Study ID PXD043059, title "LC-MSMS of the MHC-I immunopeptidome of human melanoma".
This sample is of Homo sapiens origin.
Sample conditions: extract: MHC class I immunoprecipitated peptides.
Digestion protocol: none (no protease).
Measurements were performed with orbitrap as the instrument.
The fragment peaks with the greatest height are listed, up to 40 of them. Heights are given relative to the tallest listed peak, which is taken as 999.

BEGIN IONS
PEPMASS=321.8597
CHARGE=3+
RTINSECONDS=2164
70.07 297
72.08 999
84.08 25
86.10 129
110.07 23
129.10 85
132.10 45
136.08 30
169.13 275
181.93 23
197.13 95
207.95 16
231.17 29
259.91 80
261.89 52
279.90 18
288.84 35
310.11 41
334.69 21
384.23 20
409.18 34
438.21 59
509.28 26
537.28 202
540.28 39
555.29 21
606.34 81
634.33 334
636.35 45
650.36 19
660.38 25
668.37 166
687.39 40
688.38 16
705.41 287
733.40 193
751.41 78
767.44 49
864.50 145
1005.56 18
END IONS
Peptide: VPVKGDHVI
ID confidence: 0.99
Runners-up: nothing close
Mods: none
Formula: C44H74N12O12
Error: +2.4 ppm
Intensity explained: 80%
Organism: Homo sapiens
Order not fixed by the main ion series: G5-H7
Peak identities: 70.07 (immonium P), 72.08 (immonium V), 84.08 (immonium K-NH3), 86.10 (immonium L/I), 110.07 (immonium H), 132.10 (y1), 169.13 (a2), 197.13 (b2), 231.17 (y2), 288.84 (y8+++), 310.11 (GDH internal), 334.69 (y6++), 384.23 (y7++), 409.18 (GDHV internal), 438.21 (KGDH internal), 540.28 (y5), 634.33 (PVKGDH internal), 650.36 (y6-H2O), 668.37 (y6), 705.41 (a7), 733.40 (b7), 767.44 (y7), 864.50 (y8)